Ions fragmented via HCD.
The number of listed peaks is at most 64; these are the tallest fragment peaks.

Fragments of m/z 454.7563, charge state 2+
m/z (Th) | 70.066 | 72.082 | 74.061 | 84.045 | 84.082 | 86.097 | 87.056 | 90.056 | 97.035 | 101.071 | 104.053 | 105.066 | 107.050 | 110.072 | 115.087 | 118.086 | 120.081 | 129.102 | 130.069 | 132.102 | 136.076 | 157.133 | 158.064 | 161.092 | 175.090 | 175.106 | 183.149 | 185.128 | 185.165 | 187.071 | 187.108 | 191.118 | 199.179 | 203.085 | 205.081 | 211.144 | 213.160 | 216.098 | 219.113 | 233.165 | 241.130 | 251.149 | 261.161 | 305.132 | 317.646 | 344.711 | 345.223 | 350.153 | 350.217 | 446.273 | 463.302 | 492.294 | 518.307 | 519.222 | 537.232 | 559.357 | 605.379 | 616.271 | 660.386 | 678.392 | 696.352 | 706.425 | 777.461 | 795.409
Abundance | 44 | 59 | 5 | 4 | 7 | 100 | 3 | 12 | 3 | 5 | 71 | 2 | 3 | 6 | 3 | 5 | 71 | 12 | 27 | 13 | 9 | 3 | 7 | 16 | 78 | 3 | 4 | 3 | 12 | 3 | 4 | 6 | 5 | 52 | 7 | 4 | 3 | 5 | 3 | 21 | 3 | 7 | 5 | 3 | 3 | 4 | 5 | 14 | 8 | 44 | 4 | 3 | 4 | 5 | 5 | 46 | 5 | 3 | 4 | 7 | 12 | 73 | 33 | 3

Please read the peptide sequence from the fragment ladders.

With a charge of 2+, the precursor at m/z 454.7563 amounts to 907.498 Da as a neutral molecule.

From a start of water plus a proton (19.018), the y ions read from the C-terminal end:
y1 90.056: +71.038 = A
y3 345.223: +255.167 = tentatively R + V, order unknown
y4 446.273: +101.050 = T
y5 559.357: +113.084 = L/I
y6 706.425: +147.068 = F
y7 777.461: +71.036 = A
The last y ion falls 131.04 short of MH+, which corresponds to M

The b ions, taken from the N-terminus, build up from a proton (1.007):
b2 203.085: +202.078 = tentatively A + M, or D + S, or T + T, order unknown
b3 350.153: +147.068 = F

These singly charged ions give only part of the sequence: MAFLT[gap 255.167]A. Any L could be I.

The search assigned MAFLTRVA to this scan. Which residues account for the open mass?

255.167 Da is RV, whose residues add up to 255.170.
Whole peptide: calculated 907.495 Da, measured 907.498.

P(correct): 0.98
Fragment ions: 86.097 is immonium L/I; 175.090 is a2; 706.425 is y6; 120.081 is immonium F; 104.053 is immonium M; 72.082 is immonium V; 203.085 is b2; 559.357 is y5; 446.273 is y4; 777.461 is y7; 233.165 is FL-CO internal; 350.153 is b3; 90.056 is y1; 191.118 is AF-CO internal; 74.061 is immonium T; 261.161 is FL internal; 345.223 is y3; 518.307 is FLTR internal; 344.711 is y6-H2O++; 219.113 is AF internal